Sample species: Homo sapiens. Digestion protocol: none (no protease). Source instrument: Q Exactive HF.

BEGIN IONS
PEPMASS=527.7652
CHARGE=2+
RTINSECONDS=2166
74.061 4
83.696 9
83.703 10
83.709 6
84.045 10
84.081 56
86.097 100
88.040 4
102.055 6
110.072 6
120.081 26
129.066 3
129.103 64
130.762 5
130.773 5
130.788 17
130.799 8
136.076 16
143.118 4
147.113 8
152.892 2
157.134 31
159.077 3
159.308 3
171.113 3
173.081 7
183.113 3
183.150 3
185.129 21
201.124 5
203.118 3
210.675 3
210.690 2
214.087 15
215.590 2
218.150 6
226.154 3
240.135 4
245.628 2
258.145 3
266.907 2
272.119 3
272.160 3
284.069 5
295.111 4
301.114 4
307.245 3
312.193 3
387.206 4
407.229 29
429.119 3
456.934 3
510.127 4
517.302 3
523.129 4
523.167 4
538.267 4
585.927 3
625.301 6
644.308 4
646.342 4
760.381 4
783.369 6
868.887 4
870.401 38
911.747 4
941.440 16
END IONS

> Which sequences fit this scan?
IASSASMPYK
Match probability: 99%
Not ruled out: none

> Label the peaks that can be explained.
* 84.081 = immonium K-NH3
* 86.097 = immonium L/I
* 129.103 = y1-H2O
* 136.076 = immonium Y
* 147.113 = y1
* 157.134 = a2
* 159.077 = AS internal
* 185.129 = b2
* 272.160 = b3
* 407.229 = y3
* 538.267 = y4
* 625.301 = y5
* 783.369 = y7
* 870.401 = y8
* 941.440 = y9

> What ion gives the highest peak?
The peak at m/z 86.097 is the ion immonium L/I, which here means the immonium ion of leucine or isoleucine.